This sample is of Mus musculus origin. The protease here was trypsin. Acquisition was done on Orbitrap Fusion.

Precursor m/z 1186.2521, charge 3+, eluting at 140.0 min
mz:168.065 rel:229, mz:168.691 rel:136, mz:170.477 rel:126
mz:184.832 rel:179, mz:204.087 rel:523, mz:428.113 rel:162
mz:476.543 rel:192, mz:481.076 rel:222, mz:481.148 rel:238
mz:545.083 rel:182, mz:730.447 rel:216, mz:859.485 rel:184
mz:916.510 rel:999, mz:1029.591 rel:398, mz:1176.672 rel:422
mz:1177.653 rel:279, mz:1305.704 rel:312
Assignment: LIDKFLSSSSSSDSYDQFMLEFLGQQELLTK
Confidence: 60%
Marked peaks:
y7: 859.49
y8 +G: 916.51
y9 +L: 1029.59
y10 +F: 1176.67
y11 +E: 1305.70
b6: 730.45
internal-DSYD: 481.15